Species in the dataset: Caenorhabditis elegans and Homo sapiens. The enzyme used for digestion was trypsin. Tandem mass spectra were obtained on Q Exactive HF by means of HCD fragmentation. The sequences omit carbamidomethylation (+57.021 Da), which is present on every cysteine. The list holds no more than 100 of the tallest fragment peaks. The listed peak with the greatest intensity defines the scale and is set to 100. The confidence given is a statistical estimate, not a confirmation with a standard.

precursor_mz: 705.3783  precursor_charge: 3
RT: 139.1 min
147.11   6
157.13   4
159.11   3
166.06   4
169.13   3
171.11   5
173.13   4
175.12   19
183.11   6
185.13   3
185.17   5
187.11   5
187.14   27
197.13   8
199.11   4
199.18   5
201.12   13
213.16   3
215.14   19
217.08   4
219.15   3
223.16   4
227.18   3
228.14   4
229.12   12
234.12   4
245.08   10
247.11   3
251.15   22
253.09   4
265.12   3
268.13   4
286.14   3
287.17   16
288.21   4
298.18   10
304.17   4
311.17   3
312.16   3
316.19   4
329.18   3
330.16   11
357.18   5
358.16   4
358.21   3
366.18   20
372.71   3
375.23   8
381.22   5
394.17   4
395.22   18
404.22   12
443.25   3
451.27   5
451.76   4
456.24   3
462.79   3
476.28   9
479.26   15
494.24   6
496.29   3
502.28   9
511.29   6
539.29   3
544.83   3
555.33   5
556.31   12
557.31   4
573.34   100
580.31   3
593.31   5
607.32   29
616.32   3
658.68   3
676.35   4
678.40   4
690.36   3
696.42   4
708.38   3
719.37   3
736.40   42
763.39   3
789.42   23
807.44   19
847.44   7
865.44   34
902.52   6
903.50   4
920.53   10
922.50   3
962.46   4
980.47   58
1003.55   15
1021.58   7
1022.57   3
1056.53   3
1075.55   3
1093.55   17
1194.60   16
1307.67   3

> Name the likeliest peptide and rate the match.
LHDIQVTLTLDEYPTSLR (very high, 99%)

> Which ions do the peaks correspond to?
573.34  y5
980.47  y8
736.40  y6
865.44  y7
607.32  b5
187.14  int. TL-CO
789.42  b7-H2O
251.15  b2
366.18  b3
807.44  b7
175.12  y1
215.14  int. TL
395.22  b7-H2O++
1093.55  y9
287.17  y5++
1194.60  y10
479.26  b4
1003.55  b9-H2O
201.12  int. VT
404.22  b7++
229.12  int. DI
556.31  y5-NH3
330.16  int. TLD
298.18  int. TLT-H2O
920.53  b8
245.08  int. DE
476.28  y4
502.28  b9-H2O++
197.13  int. TL-H2O
375.23  y3
847.44  y7-H2O
1021.58  b9
511.29  b9++
183.11  int. VT-H2O
494.24  int. HDIQ
451.27  a4
171.11  int. PT-CO
357.18  int. DIQ
555.33  y5-H2O
253.09  int. HD
199.11  int. PT
304.17  b5++
173.13  int. VT-CO
451.76  b8-H2O++
903.50  b8-NH3
962.46  y8-H2O
358.16  int. LDE
223.16  a2
316.19  int. TLT
268.13  int. PTS-H2O
288.21  y2
217.08  int. DE-CO
228.14  int. QV
311.17  int. QVT-H2O
1307.67  y11
286.14  int. PTS
456.24  int. DIQV
358.21  y3-NH3
719.37  y6-NH3
329.18  int. QVT
1075.55  y9-H2O
312.16  int. TLD-H2O

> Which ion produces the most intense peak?
m/z 573.34 is y5: the last 5 residues (PTSLR), charge 1+.